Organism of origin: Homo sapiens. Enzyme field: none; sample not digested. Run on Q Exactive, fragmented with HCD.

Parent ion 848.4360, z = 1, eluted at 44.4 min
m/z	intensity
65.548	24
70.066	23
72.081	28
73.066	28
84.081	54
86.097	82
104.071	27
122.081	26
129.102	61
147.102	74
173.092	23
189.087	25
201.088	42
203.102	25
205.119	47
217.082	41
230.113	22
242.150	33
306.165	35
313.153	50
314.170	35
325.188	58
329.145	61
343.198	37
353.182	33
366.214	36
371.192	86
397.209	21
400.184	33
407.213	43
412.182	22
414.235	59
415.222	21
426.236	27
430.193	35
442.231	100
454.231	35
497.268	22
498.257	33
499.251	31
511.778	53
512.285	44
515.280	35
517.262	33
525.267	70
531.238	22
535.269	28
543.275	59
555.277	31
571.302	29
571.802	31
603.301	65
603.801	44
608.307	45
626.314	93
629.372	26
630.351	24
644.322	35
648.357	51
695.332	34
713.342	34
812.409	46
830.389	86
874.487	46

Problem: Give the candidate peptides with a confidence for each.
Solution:
#1 AEIGATTSV	near certain

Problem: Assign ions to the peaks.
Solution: b5 442.231, b7-H2O 626.314, b4 371.192, imm(L/I) 86.097, b6-H2O 525.267, b6 543.275, a5 414.235, y7 648.357, y2 205.119, y4 407.213, b2 201.088, a4 343.198, b7 644.322, a6 515.280, y3 306.165, b3 314.170, b8-H2O 713.342, b4-H2O 353.182, y6-H2O 517.262, internal IGA 242.150, imm(V) 72.081, y6 535.269, y7-H2O 630.351, a2 173.092, internal GAT 230.113

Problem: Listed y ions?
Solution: y2, y3, y4, y6 and y7.

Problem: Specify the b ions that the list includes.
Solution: b2, b3, b4, b5, b6 and b7.

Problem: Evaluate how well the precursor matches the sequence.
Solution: Against the calculated m/z of 848.4360, the error is 0.0 ppm.